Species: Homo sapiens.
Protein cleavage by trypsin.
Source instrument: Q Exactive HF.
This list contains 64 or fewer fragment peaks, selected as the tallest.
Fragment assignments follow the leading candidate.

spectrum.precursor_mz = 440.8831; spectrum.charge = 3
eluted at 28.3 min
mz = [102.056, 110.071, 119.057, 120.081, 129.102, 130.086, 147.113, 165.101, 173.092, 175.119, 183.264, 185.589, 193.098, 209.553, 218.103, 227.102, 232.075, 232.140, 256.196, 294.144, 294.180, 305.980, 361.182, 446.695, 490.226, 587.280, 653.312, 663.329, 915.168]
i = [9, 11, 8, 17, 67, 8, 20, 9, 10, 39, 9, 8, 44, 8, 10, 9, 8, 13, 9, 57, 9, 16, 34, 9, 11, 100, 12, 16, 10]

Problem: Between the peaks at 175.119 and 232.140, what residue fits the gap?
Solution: The residue matching the gap of 57.021 is glycine (G), residue mass 57.021.

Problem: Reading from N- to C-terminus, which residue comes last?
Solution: Arginine, R.

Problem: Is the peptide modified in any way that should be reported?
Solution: Yes - carbamidomethylation on C5.

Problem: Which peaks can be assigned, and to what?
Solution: 175.119 -> y1 +R, 232.140 -> y2 +G, 361.182 -> y3 +E, 490.226 -> y4 +E, 587.280 -> y5 +P, 294.144 -> y5++, 663.329 -> b6, 227.102 -> internal PE, 102.056 -> Imm-E, 120.081 -> Imm-F

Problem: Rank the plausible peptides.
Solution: KVAFC[Carbamidomethyl]GAPEEGR
Estimated confidence: 99%

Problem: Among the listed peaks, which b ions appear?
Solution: b6.

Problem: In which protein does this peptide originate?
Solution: Aldehyde dehydrogenase family 16 member A1 (ALDH16A1, Q8IZ83), residues 245 to 256.